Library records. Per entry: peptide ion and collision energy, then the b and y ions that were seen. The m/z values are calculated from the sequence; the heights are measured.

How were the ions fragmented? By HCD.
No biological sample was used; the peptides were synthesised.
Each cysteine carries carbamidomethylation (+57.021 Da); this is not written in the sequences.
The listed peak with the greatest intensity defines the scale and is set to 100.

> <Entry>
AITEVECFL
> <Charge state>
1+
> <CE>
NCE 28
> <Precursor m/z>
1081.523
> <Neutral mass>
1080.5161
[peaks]
[185.128,15%] b2
[279.170,24%] y2
[286.176,24%] b3
[415.219,100%] b4
[439.201,43%] y3
[514.287,79%] b5
[568.244,15%] y4
[643.330,59%] b6
[667.312,11%] y5
[796.355,4%] y6
[803.360,37%] b7
[897.402,7%] y7
//

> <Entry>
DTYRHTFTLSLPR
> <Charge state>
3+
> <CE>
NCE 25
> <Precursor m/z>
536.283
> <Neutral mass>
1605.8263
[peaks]
[175.119,2%] y1
[217.082,5%] b2
[272.172,11%] y2
[293.190,4%] y5++
[337.156,11%] b5++
[343.713,2%] y6++
[385.256,12%] y3
[387.680,48%] b6++
[417.248,2%] y7++
[461.214,49%] b7++
[467.771,2%] y8++
[472.288,87%] y4
[511.738,57%] b8++
[568.280,21%] b9++
[585.372,58%] y5
[611.796,13%] b10++
[614.352,7%] y10++
[673.305,27%] b5
[686.420,100%] y6
[695.883,21%] y11++
[774.353,11%] b6
[833.488,24%] y7
[921.421,8%] b7
[934.536,4%] y8
[1022.469,5%] b8
//

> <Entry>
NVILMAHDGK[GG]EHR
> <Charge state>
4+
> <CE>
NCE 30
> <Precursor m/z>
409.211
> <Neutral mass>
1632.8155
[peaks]
[156.593,2%] y2++
[175.119,27%] y1
[214.119,15%] b2
[312.178,22%] y2
[327.203,2%] b3
[331.493,4%] y7+++
[342.183,4%] y4++
[355.172,9%] y8+++
[370.694,6%] y5++
[398.853,20%] y9+++
[428.207,8%] y6++
[436.547,22%] y10+++
[441.220,10%] y3
[476.239,2%] b9++
[496.736,83%] y7++
[532.255,85%] y8++
[597.775,100%] y9++
[654.317,65%] y10++
[683.358,6%] y4
[710.859,2%] y11++
[740.380,29%] y5
[855.407,37%] y6
[992.466,9%] y7
[1063.503,5%] y8
[1194.543,1%] y9
//

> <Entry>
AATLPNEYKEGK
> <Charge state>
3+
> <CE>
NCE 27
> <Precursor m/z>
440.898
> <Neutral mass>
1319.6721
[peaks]
[143.081,13%] b2
[204.134,5%] y2
[244.129,5%] b3
[312.671,2%] y5++
[333.177,2%] y3
[434.214,2%] y7++
[461.272,3%] y4
[482.740,100%] y8++
[539.282,11%] y9++
[589.806,6%] y10++
[624.335,4%] y5
[625.325,4%] y11++
[753.378,5%] y6
[867.421,7%] y7
[964.473,24%] y8
//

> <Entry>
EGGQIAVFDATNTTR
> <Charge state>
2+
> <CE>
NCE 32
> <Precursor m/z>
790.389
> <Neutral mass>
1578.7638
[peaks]
[175.119,6%] y1
[187.071,5%] b2
[244.093,2%] b3
[276.167,4%] y2
[372.151,39%] b4
[377.214,4%] y3
[485.235,10%] b5
[491.257,6%] y4
[556.273,10%] b6
[592.305,10%] y5
[655.341,3%] b7
[663.342,44%] y6
[778.369,29%] y7
[925.437,88%] y8
[1024.506,62%] y9
[1095.543,100%] y10
[1208.627,26%] y11
//

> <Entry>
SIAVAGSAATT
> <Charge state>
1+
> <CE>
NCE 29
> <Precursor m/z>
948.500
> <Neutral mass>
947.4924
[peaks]
[201.123,20%] b2
[221.113,10%] y2
[272.160,100%] b3
[292.150,4%] y3
[371.229,62%] b4
[442.266,35%] b5
[450.219,4%] y5
[499.287,18%] b6
[507.241,10%] y6
[578.278,22%] y7
[586.320,24%] b7
[657.357,31%] b8
[677.346,8%] y8
[728.394,23%] b9
[748.384,5%] y9
[829.441,9%] b10
//